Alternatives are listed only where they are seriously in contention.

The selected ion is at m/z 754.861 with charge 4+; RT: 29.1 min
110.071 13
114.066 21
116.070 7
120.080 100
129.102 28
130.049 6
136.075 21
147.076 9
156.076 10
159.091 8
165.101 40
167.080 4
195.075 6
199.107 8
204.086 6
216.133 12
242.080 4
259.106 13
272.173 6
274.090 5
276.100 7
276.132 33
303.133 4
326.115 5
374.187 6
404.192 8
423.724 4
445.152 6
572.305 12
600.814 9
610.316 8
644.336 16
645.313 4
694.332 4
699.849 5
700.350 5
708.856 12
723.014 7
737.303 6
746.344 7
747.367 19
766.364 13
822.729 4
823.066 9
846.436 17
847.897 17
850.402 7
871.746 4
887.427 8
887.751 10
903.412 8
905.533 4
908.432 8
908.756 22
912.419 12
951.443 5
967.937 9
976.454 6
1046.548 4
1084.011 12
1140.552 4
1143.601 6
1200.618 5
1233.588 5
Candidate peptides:
1. FQQM[+15.9949]WISKQEYDESGPSIVHRKC[+57.0215]F, probability 0.99
Theoretical neutral mass: 3015.4007 Da
Explained intensity: 66%
Backbone bonds with an ion: 18 of 23
Measured neutral mass: 3015.415 Da
Marked peaks: y_2 = 326.115; y_4 = 610.316; y_5 = 747.367; y_5^2 = 374.187; y_6 = 846.436; y_6^2 = 423.724; y_8 = 1046.548; y_9 = 1143.601; y_9^2 = 572.305; y_10 = 1200.618; y_10^2 = 600.814; y_11^2 = 644.336; y_12^2 = 708.856; y_13^2 = 766.364; y_14^2 = 847.897; y_15^2 = 912.419; y_16^2 = 976.454; y_18^2 = 1084.011; y_18^3 = 723.014; y_19^2 = 1140.552; y_20^2 = 1233.588; y_20^3 = 822.729; y_21^3 = 871.746; b_2 = 276.132; b_3 = 404.192; b_5 = 737.303; b_6 = 850.402; y_12-H2O^2 = 699.849; y_12-NH3^2 = 700.350; y_15-H2O^2 = 903.412; y_16-NH3^2 = 967.937; b_2-NH3 = 259.106; int(SK) = 216.133; int(QM[+15.9949]) = 276.100; imm. H = 110.071; imm. F = 120.080; imm. Y = 136.075; imm. W = 159.091; y_20^3 iso1 = 823.066

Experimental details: This sample is of Homo sapiens origin. The sample: material: urine; clinical group: healthy; extract: endogenous peptide fraction (ultrafiltrate); fraction: fraction 7-9; method: LC-MS/MS, Q Exactive. Fragmented using HCD.